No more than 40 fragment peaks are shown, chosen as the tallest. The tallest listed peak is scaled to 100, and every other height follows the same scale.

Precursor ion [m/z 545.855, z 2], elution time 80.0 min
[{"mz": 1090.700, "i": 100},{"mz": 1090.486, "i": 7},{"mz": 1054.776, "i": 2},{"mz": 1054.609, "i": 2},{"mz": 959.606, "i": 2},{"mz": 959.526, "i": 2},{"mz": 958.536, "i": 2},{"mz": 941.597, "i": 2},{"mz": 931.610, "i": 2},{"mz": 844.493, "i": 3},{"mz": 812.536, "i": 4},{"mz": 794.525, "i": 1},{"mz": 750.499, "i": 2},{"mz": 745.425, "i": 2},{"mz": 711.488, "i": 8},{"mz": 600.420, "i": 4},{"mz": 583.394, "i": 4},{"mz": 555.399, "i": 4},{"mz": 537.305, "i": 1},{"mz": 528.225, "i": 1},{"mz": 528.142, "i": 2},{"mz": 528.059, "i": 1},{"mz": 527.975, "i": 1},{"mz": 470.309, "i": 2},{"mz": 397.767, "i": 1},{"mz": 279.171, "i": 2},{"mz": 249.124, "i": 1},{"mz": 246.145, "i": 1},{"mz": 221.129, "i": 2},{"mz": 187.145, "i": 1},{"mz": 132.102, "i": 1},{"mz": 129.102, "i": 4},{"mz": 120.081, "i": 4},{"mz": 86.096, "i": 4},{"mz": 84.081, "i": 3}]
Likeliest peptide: RLLSIKTFL
Match probability: 99%
Monoisotopic mass: 1089.6910 Da
Cleavages seen: 5 of 8
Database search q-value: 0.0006
Protein match: Phospholipid-transporting ATPase IF (ATP11B, Q9Y2G3)
Species: Homo sapiens
Observed mass: 1089.695 Da
Residues whose order the peaks leave open: R1-S4
Identified fragments: imm K-NH3 = 84.081; imm L/I = 86.096; imm F = 120.081; y1 = 132.102; y4-NH3(2+) = 246.145; y2 = 279.171; b7-H2O(2+) = 397.767; b4 = 470.309; a5 = 555.399; b5 = 583.394; b6 = 711.488; b7-H2O = 794.525; b7 = 812.536; a8 = 931.610; b8-H2O = 941.597; b8 = 959.606; parent = 1090.700

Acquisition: Sample organism: Homo sapiens. Conditions of this sample: run type: fraction series; strain: SK-N-MC expressing HLA-A*02:01; material: cells; health: Ewing sarcoma; treatment: untreated; extract: HLA class I peptides (bb7.2 immunoprecipitation); fraction: 7. There was no protease digestion in this experiment. Recorded on Orbitrap Fusion.